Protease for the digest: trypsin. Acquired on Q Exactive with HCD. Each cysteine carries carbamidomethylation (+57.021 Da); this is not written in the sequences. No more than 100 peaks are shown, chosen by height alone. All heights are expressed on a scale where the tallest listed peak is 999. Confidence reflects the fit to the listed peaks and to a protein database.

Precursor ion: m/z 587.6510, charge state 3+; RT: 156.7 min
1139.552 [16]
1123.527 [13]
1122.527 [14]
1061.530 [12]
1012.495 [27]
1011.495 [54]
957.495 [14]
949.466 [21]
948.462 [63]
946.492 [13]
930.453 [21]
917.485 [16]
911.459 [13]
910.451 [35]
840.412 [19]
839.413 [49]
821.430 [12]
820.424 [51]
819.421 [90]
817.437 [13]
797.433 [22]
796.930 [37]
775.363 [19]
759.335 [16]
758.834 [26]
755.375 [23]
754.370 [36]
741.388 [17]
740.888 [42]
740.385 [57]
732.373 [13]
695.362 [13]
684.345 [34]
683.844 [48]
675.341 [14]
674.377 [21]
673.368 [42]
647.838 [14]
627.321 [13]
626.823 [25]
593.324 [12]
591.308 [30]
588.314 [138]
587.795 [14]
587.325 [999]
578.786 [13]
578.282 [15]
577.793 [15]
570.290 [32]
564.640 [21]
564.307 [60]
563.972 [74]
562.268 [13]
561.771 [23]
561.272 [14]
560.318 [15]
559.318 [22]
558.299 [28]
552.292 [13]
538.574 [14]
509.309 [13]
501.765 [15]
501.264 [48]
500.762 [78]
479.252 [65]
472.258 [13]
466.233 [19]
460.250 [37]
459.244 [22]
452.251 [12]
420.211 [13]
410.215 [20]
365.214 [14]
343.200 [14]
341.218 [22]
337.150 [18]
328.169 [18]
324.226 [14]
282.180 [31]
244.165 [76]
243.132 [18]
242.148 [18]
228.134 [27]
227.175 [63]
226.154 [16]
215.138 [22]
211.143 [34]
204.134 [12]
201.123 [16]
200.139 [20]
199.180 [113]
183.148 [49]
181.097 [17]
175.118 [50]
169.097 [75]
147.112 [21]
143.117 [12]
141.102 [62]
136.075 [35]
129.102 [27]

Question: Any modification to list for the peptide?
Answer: No modification to report.

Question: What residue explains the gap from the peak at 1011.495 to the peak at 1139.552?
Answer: The spacing of 128.057 matches glutamine (Q), whose residue mass is 128.059.

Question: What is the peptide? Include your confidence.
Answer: APLLNLQTAGSHWQPK - 0.99

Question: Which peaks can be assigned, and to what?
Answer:
* 244.165 = y2
* 169.097 = b2
* 563.972 = y15+++
* 141.102 = a2
* 564.307 = y15+++ iso1
* 740.385 = y13++
* 1011.495 = y9
* 839.413 = y7
* 683.844 = y12++
* 740.888 = y13++ iso1
* 796.930 = y14++
* 910.451 = y8
* 684.345 = y12++ iso1
* 282.180 = b3
* 558.299 = y4
* 1012.495 = y9 iso1
* 129.102 = y1-H2O
* 626.823 = y11++
* 561.771 = y10-NH3++
* 341.218 = internal LLN
* 797.433 = y14++ iso1
* 564.640 = y15+++ iso2
* 147.112 = y1
* 840.412 = y7 iso1
* 741.388 = y13++ iso2
* 1139.552 = y10
* 226.154 = y2-H2O
* 324.226 = internal PLL
* 1122.527 = y10-NH3
* 561.272 = y10-H2O++
* 911.459 = y8 iso1
* 1123.527 = y10-NH3 iso1
* 695.362 = y5
* 509.309 = b5
* 420.211 = y7++
* 627.321 = y11++ iso1
* 562.268 = y10-NH3++ iso1
* 593.324 = b12-H2O++